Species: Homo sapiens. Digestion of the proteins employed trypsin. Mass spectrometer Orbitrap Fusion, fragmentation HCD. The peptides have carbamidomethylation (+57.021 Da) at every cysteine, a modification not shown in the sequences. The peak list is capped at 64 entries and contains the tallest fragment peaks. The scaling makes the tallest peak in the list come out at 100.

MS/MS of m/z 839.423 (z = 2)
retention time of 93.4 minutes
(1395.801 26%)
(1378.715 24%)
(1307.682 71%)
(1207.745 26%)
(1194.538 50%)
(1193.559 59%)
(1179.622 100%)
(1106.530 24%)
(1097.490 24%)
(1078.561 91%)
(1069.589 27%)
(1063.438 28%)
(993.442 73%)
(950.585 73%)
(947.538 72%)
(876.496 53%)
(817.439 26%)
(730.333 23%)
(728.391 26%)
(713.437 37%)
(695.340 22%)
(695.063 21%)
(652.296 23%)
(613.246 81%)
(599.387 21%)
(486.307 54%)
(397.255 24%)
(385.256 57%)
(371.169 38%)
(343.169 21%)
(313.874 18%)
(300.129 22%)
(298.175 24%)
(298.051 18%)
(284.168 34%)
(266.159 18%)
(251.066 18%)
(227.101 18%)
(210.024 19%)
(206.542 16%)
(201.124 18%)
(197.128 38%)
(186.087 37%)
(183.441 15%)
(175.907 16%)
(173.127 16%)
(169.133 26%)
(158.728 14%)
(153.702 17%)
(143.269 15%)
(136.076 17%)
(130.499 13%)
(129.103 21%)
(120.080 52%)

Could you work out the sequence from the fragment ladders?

The precursor ion (m/z 839.423, charge 2+) has a neutral mass of 1676.831 Da.

The y ions, taken from the C-terminus, build up from water plus a proton (19.018):
y? 385.256: +366.238 = an unread stretch
y? 486.307: +101.051 = T
y? 599.387: +113.080 = L/I
y? 713.437: +114.050 = N
y? 876.496: +163.059 = Y
y? 947.538: +71.042 = A
y? 1078.561: +131.023 = M
y? 1179.622: +101.061 = T
y? 1307.682: +128.060 = Q
y? 1378.715: +71.033 = A
Last y ion to MH+: 299.12 = an unread stretch

b series, read from the N-terminus, beginning at a proton (1.007):
b2 186.087: +185.080 = possibly A + N, or G + Q
b3 300.129: +114.042 = N
b4 371.169: +71.040 = A

Putting the steps together: [185.080]NAQTMAYNLT[366.238]. This is not a full sequence. Mass does not tell L from I, so L stands for either.

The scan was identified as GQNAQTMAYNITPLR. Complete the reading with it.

Gap 185.080 -> GQ (185.080)
Gap 366.238 -> PLR (366.238)
Its calculated mass is 1676.830 Da, and the precursor gives 1676.831.

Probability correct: 99%
Fragment assignments:
- imm. Y, 136.076
- b2, 186.087
- b3, 300.129
- b4, 371.169
- y3, 385.256
- y4, 486.307
- y5, 599.387
- y6, 713.437
- y7, 876.496
- y8, 947.538
- y9, 1078.561
- y10, 1179.622
- y11, 1307.682
- y12, 1378.715